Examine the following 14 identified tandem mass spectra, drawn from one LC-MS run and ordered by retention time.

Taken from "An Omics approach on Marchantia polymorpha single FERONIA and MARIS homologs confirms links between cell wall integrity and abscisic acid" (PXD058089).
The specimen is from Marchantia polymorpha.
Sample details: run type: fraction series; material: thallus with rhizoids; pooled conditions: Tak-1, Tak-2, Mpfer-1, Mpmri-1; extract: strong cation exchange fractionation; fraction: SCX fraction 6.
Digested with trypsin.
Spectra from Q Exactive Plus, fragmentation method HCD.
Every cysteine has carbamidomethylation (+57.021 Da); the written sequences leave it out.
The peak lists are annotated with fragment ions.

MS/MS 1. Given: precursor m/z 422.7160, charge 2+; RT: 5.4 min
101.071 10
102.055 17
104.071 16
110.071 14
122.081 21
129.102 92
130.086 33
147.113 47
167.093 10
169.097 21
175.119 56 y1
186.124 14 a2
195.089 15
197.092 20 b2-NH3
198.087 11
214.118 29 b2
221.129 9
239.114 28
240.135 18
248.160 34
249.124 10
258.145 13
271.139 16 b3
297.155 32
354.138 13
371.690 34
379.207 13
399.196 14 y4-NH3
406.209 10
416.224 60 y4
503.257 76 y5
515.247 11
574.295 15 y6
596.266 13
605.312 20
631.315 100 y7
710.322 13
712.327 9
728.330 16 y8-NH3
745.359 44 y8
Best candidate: VNGASPGSR [99%]
Molecular formula: C33H57N13O13
Calculated monoisotopic mass: 843.4199 Da
Species: Marchantia polymorpha
Observed mass: 843.417 Da
Stretches of unproven order: P6-S8

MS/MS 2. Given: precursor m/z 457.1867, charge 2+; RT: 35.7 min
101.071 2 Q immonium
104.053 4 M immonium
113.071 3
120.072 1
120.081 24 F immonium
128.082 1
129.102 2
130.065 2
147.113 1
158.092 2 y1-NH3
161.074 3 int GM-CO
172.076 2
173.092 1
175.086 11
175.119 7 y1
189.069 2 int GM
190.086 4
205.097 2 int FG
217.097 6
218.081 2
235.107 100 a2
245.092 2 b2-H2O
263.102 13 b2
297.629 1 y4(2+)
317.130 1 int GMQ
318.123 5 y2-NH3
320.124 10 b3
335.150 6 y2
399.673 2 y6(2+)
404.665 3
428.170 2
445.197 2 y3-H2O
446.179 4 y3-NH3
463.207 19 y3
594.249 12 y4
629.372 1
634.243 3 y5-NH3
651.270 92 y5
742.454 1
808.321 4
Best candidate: DFGMQCR [99%]
Molecular formula: C36H56N12O12S2
Calculated monoisotopic mass: 912.3582 Da
Species: Marchantia polymorpha
Observed mass: 912.359 Da
Stretches of unproven order: none

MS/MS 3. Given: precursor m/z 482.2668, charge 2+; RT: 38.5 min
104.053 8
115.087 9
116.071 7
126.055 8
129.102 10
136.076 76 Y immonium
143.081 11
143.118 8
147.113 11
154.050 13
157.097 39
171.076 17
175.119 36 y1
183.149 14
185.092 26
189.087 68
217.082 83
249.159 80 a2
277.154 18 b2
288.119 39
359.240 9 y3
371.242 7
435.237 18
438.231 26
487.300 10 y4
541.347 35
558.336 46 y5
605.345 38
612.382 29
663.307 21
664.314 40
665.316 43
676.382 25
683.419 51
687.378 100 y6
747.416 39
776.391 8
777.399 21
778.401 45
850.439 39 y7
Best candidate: LYEAQAIR [99%]
Molecular formula: C43H70N12O13
Calculated monoisotopic mass: 962.5185 Da
Species: Marchantia polymorpha
Observed mass: 962.519 Da
Stretches of unproven order: A6-I7

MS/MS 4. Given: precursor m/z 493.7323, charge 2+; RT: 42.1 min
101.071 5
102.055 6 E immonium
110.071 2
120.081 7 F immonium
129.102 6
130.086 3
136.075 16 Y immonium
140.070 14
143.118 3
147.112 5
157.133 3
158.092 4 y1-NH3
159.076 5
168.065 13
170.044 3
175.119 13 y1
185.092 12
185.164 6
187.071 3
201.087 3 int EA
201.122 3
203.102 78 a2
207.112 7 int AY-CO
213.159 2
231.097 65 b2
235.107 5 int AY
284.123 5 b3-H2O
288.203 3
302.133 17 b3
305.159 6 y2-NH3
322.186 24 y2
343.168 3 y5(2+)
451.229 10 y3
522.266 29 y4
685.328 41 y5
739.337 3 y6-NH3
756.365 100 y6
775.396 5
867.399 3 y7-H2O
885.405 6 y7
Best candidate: TEAYAEFR [99%]
Molecular formula: C44H63N11O15
Calculated monoisotopic mass: 985.4505 Da
Species: Marchantia polymorpha
Observed mass: 985.450 Da
Stretches of unproven order: none

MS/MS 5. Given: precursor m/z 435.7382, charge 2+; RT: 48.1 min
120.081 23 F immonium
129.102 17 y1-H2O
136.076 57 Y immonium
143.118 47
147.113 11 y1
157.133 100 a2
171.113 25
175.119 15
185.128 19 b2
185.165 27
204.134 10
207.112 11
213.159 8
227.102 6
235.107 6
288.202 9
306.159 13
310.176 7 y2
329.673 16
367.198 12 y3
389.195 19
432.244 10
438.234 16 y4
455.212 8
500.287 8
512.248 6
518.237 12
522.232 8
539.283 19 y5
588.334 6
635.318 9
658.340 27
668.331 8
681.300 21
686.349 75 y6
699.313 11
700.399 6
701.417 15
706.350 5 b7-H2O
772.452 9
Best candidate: AIFTAGYK [99%]
Molecular formula: C42H63N9O11
Calculated monoisotopic mass: 869.4647 Da
Observed mass: 869.462 Da
Stretches of unproven order: A1-I2

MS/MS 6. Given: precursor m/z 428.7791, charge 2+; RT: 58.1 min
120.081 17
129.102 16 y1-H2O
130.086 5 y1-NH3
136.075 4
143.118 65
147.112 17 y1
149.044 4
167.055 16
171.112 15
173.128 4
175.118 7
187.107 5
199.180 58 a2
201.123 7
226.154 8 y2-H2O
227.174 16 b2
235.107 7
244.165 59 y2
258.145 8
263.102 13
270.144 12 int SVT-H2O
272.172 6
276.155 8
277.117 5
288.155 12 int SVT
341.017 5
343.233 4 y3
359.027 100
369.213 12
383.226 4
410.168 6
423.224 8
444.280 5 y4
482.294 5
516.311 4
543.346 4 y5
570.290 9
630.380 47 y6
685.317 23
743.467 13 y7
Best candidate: ILSVTVPK [99%]
Molecular formula: C40H73N9O11
Calculated monoisotopic mass: 855.5430 Da
Species: Marchantia polymorpha
Observed mass: 855.544 Da
Stretches of unproven order: none

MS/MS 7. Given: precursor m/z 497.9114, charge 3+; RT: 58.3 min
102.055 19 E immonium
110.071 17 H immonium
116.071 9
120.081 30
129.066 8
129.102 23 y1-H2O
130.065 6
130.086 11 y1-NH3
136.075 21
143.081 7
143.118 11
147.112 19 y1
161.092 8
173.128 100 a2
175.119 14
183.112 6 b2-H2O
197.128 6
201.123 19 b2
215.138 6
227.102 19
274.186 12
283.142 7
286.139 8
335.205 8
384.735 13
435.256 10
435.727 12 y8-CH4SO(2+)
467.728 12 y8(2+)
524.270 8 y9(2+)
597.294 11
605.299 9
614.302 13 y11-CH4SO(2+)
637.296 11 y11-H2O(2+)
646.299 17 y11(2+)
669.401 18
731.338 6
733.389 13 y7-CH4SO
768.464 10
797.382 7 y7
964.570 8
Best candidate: SIEDIHGLM[+15.9949]SM[+15.9949]VK [90%]
Molecular formula: C62H106N16O22S2
Calculated monoisotopic mass: 1490.7109 Da
Observed mass: 1490.712 Da
Stretches of unproven order: S1-I2, E3-D4, G7-V12

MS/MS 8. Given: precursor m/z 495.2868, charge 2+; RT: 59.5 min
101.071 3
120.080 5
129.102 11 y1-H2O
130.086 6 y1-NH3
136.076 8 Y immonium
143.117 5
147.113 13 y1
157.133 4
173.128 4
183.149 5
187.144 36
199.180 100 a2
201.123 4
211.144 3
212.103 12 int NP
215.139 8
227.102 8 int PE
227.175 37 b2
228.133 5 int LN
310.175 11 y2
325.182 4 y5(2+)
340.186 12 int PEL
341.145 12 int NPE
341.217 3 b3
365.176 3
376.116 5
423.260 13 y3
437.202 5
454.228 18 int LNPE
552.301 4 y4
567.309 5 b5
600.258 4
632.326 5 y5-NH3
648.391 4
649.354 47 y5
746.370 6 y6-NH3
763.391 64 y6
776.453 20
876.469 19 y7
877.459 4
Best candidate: LLNPELYK [99%]
Molecular formula: C47H76N10O13
Calculated monoisotopic mass: 988.5593 Da
Observed mass: 988.559 Da
Stretches of unproven order: none

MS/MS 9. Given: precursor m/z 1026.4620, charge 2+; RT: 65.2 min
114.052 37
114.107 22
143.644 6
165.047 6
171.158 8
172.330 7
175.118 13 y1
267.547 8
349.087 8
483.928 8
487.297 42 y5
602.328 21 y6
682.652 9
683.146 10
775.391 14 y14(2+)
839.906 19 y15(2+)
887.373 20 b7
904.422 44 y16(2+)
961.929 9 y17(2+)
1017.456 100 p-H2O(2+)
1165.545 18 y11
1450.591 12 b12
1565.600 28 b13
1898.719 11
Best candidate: EDEERLDEVGYDDVGGVR [90%]
Molecular formula: C84H130N24O36
Calculated monoisotopic mass: 2050.9080 Da
Observed mass: 2050.909 Da
Stretches of unproven order: R5-D7, E8-D12, V14-V17

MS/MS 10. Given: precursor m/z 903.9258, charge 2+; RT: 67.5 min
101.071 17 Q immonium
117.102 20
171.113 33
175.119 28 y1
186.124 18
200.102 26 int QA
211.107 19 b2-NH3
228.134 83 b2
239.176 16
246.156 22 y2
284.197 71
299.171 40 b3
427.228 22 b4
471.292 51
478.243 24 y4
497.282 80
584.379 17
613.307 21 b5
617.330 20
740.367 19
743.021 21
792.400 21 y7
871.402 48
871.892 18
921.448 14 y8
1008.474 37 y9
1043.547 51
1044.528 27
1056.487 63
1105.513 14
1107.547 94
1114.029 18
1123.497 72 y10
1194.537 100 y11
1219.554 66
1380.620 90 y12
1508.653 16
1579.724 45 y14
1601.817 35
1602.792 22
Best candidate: VQAQWADSESNITMAR [99%]
Molecular formula: C75H119N23O27S
Calculated monoisotopic mass: 1805.8366 Da
Observed mass: 1805.837 Da
Stretches of unproven order: V1-Q2, S10-I12, T13-M14

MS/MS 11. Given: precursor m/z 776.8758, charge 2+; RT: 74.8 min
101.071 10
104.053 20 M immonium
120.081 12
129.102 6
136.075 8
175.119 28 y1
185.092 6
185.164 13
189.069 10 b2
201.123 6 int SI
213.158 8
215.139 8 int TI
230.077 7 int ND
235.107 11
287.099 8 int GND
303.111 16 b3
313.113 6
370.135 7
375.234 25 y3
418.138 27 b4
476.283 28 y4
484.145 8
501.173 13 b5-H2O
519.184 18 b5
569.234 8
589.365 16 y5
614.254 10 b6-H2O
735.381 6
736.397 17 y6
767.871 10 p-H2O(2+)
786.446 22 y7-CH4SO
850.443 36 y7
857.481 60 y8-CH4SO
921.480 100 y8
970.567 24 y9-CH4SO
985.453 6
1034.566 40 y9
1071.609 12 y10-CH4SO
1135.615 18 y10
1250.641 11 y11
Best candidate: MGNDTIANM[+15.9949]ITSIR [99%]
Molecular formula: C62H109N19O23S2
Calculated monoisotopic mass: 1551.7385 Da
Species: Marchantia polymorpha
Observed mass: 1551.737 Da
Stretches of unproven order: M1-G2, S12-I13

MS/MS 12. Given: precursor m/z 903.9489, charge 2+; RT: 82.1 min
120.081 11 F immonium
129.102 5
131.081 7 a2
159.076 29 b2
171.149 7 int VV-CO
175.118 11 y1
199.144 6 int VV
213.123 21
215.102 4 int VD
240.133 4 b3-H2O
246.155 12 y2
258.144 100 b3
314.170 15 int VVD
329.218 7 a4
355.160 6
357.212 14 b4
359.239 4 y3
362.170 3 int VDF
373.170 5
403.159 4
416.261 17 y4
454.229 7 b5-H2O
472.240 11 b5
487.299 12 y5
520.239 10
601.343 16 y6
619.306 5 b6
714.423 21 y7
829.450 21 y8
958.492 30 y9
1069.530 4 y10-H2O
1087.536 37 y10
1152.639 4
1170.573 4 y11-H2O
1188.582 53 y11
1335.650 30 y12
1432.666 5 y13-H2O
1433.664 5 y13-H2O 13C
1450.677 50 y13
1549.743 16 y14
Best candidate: SAVVDFTEEDLNAGLAR [99%]
Molecular formula: C77H123N21O29
Calculated monoisotopic mass: 1805.8796 Da
Species: Marchantia polymorpha
Observed mass: 1805.883 Da
Stretches of unproven order: S1-A2

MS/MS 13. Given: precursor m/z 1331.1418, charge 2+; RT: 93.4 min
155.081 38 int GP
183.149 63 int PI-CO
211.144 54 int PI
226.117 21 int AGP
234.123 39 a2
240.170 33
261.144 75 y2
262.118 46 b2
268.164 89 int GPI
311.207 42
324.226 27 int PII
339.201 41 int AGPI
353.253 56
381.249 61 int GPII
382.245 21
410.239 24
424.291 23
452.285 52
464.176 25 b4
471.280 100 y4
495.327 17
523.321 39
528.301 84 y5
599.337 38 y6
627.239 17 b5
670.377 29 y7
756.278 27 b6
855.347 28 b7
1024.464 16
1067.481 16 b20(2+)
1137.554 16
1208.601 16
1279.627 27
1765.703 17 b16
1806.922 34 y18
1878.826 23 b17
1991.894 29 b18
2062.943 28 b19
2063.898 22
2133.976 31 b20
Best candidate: NFSDYEVGGDSNLTHEILAAGPIIE [99%]
Molecular formula: C117H177N29O42
Calculated monoisotopic mass: 2660.2606 Da
Observed mass: 2660.269 Da
Stretches of unproven order: N1-F2, S3-D4, G8-E16, P22-I23, I24-E25

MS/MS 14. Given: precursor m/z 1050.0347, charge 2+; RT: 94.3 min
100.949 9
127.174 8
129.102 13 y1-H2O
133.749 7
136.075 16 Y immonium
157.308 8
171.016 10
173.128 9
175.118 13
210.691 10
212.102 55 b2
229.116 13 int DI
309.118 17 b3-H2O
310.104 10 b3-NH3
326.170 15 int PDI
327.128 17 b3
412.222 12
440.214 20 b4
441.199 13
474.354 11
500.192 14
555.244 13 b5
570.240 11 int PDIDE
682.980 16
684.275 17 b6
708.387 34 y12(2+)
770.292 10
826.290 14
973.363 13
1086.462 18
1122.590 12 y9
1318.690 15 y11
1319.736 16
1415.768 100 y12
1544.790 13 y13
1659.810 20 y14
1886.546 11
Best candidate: NPDIDEPPVLSLEEYLQK [90%]
Molecular formula: C94H147N21O33
Calculated monoisotopic mass: 2098.0470 Da
Observed mass: 2098.055 Da
Stretches of unproven order: N1-P2, P8-V9, L10-K18